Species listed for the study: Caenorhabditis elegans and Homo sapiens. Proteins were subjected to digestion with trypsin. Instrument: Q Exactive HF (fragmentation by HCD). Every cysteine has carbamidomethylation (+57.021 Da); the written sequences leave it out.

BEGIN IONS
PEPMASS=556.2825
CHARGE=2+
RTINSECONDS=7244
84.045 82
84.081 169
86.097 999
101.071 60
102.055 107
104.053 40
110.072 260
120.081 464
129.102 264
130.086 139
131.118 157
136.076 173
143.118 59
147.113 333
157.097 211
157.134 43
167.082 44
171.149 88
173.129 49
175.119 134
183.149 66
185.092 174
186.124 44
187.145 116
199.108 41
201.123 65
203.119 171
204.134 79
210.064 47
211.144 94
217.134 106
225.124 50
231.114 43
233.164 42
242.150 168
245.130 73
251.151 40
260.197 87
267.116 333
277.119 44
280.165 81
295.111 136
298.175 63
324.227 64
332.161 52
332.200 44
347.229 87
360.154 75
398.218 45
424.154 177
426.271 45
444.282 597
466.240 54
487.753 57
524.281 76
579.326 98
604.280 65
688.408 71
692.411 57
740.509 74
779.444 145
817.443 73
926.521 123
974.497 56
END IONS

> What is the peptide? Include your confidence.
M[Oxidation]FEMIPSLK
Match confidence: 99%

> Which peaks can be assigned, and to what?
[(84.045, "imm(E-H2O)"), (84.081, "imm(K-NH3)"), (86.097, "imm(L/I)"), (102.055, "imm(E)"), (104.053, "imm(M)"), (120.081, "imm(F)"), (129.102, "y1-H2O"), (130.086, "y1-NH3"), (147.113, "y1"), (157.097, "internal-PS-CO"), (167.082, "internal-PS-H2O"), (173.129, "internal-SL-CO"), (183.149, "internal-IP-CO"), (185.092, "internal-PS"), (201.123, "internal-SL"), (211.144, "internal-IP"), (231.114, "b2-CH4SO"), (245.130, "internal-MI"), (260.197, "y2"), (267.116, "a2"), (277.119, "internal-FE"), (280.165, "internal-IPS-H2O"), (295.111, "b2"), (298.175, "internal-IPS"), (347.229, "y3"), (360.154, "b3-CH4SO"), (424.154, "b3"), (426.271, "y4-H2O"), (444.282, "y4"), (524.281, "precursor-CH4SO²⁺"), (604.280, "b5-CH4SO"), (688.408, "y6"), (817.443, "y7")]